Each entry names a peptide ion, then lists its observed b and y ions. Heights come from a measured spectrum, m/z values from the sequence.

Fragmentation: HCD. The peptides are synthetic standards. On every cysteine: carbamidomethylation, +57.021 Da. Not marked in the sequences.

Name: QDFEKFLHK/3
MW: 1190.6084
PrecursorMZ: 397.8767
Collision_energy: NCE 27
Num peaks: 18
142.589 6 y2++
147.113 77 y1
199.132 7 y3++
244.093 7 b2
272.666 29 y4++
284.172 98 y2
324.653 4 b5++
336.713 40 y5++
391.161 5 b3
397.256 69 y3
401.235 40 y6++
474.769 100 y7++
520.204 3 b4
523.259 59 b8++
532.282 61 y8++
544.324 93 y4
672.419 42 y5
801.462 17 y6

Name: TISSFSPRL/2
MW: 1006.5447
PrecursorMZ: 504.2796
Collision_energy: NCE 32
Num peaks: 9
132.102 5 y1
215.139 13 b2
302.171 2 b3
385.256 4 y3
472.288 7 y4
619.356 8 y5
706.388 12 y6
793.420 100 y7
876.457 1 b8

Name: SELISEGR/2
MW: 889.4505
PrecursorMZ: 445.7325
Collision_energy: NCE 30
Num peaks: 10
175.119 6 y1
217.082 98 b2
232.140 22 y2
281.153 1 y5++
330.166 27 b3
361.183 7 y3
448.215 100 y4
561.299 84 y5
674.383 86 y6
803.426 2 y7

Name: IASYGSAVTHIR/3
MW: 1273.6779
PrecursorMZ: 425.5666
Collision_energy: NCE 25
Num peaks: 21
175.119 8 y1
185.128 54 b2
213.135 1 y3++
263.658 4 y4++
272.160 7 b3
288.203 8 y2
313.193 4 y5++
348.711 6 y6++
392.227 12 y7++
420.738 60 y8++
425.262 21 y3
502.270 48 y9++
526.310 47 y4
545.786 100 y10++
581.304 64 y11++
625.378 27 y5
650.314 1 b7
696.415 20 y6
783.447 16 y7
840.469 60 y8
1003.532 4 y9

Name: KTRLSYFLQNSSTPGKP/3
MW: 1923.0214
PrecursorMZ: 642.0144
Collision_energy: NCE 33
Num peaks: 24
116.071 100 y1
244.166 10 y2
301.187 12 y3
375.219 12 b6++
398.240 86 y4
448.753 48 b7++
499.287 12 y5
505.295 46 b8++
569.324 30 b9++
586.320 8 y6
626.346 14 b10++
669.862 10 b11++
673.352 24 y7
749.430 26 b6
763.902 6 b13++
787.394 42 y8
840.939 4 b15++
896.499 62 b7
904.986 4 b16++
915.453 16 y9
1009.583 42 b8
1028.537 4 y10
1137.641 12 b9
1251.684 4 b10

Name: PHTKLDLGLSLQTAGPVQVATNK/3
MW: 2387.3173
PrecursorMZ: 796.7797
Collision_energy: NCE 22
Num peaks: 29
235.119 6 b2
362.203 11 y3
428.748 11 y8++
433.241 17 y4
531.801 11 b10++
532.309 11 y5
543.301 11 y11++
588.343 22 b11++
607.330 11 y12++
652.372 67 b12++
660.367 11 y6
663.872 6 y13++
702.896 61 b13++
738.414 94 b14++
766.925 56 b15++
856.489 50 y8
864.986 11 b17++
913.510 100 y9
929.015 11 b18++
975.562 6 b9
978.549 17 b19++
984.547 50 y10
1014.068 11 b20++
1062.594 6 b10
1064.592 17 b21++
1077.610 6 y21++
1085.595 44 y11
1175.678 11 b11
1213.654 22 y12

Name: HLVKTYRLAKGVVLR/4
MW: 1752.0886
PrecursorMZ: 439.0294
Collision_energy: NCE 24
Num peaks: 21
175.119 19 y1
243.674 10 y4++
251.150 33 b2
272.184 10 y5++
288.203 33 y2
350.219 5 b3
387.271 100 y3
404.252 57 b10+++
423.259 19 b11+++
425.935 14 y11+++
456.282 62 b12+++
468.633 14 y12+++
486.340 10 y4
489.305 14 b13+++
501.656 76 y13+++
539.351 71 y14+++
543.361 29 y5
587.875 10 y10++
605.875 48 b10++
634.385 14 b11++
638.398 24 y11++

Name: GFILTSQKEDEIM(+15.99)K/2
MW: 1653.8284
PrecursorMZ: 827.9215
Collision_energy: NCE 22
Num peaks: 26
147.113 27 y1
205.097 22 b2
294.148 75 y2
318.181 100 b3
407.232 48 y3
431.265 40 b4
532.313 34 b5
536.275 75 y4
612.792 30 y10++
619.345 11 b6
651.302 29 y5
669.334 97 y11++
681.351 13 b12++
725.877 67 y12++
754.869 42 b13++
780.344 33 y6
908.439 37 y7
1004.541 26 b9
1036.498 21 y8
1119.568 68 b10
1123.530 81 y9
1224.578 69 y10
1248.611 44 b11
1337.662 38 y11
1361.695 67 b12
1508.730 24 b13